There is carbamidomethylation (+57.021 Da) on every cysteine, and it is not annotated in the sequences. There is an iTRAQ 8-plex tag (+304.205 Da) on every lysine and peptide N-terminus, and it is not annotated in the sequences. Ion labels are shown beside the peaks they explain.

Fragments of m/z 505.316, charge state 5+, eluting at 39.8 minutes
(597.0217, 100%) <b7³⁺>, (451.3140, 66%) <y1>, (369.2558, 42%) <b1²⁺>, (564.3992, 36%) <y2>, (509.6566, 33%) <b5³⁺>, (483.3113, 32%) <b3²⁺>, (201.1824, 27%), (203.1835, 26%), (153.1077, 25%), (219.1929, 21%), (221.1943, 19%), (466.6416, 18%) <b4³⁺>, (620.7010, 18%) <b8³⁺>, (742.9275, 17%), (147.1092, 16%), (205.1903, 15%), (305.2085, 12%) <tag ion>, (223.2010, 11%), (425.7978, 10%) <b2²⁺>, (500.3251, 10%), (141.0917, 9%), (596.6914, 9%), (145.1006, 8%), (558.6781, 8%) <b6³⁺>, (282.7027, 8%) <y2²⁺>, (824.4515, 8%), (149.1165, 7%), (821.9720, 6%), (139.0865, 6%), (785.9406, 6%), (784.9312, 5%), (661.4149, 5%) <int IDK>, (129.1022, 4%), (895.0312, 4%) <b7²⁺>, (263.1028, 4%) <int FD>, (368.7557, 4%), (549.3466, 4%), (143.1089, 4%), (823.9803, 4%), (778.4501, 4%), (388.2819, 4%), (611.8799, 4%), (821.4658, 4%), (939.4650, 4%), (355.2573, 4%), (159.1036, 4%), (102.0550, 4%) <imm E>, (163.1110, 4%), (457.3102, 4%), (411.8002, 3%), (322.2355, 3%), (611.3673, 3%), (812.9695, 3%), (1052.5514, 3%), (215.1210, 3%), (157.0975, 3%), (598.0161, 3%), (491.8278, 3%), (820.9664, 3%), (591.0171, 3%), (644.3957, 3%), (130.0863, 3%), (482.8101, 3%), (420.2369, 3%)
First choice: KIDKEFDAVLK, 99%
Formula: C88[13C]28H196N26[15N]4O30
Share of listed intensity explained: 53%
Backbone bonds with an ion: 10 of 10
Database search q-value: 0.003
Stretches of unproven order: none

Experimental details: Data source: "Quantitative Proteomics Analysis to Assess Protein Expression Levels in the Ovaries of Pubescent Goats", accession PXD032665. The specimen is from Capra hircus. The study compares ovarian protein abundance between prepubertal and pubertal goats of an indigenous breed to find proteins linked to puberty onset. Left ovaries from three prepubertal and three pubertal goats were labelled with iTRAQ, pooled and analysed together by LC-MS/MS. Digestion protease: trypsin. The spectra were recorded on Q Exactive HF.